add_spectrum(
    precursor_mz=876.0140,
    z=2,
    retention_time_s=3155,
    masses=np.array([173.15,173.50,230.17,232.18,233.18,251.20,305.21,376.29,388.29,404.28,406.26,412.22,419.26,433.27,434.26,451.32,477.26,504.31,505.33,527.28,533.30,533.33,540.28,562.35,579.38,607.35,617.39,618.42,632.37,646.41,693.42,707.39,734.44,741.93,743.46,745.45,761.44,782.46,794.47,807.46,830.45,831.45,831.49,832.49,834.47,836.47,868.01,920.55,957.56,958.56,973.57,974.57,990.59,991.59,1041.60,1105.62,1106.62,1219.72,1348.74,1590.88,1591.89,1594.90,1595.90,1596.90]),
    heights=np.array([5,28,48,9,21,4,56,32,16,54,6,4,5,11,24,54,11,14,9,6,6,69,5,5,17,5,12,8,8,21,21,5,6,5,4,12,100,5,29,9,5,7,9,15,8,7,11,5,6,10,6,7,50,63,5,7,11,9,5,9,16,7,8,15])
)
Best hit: [+304.2071]-VEIDPVTNQK[+304.2071]
Confidence: 99%
Other candidates: none
Explained intensity: 52% | Protein: Target of rapamycin complex 2 subunit MAPKAP1 (Mapkap1, Q6AYF1) | Protein's organism: Rattus norvegicus | Measured neutral mass: 1750.013 Da | Stretches of unproven order: P5-V6
Fragment matches: 451.32 is y1 +K[+304.2071] | 579.38 is y2 +Q | 693.42 is y3 +N | 794.47 is y4 +T | 990.59 is y6 +PV | 1105.62 is y7 +D | 404.28 is b1 +[+304.2071]-V | 533.33 is b2 +E | 646.41 is b3 +I | 761.44 is b4 +D | 957.56 is b6 +PV | 562.35 is y2-NH3 | 973.57 is y6-NH3 | 376.29 is a1 | 505.33 is a2 | 618.42 is a3 | 412.22 is int. PVTN | 540.28 is int. PVTNQ | 305.21 is whole tag

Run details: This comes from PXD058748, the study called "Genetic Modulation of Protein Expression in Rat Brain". The sample was obtained from Rattus norvegicus. Sample details: material: whole brain. Cleaved with trypsin. MS2 spectra: HCD, acquired on Orbitrap Fusion.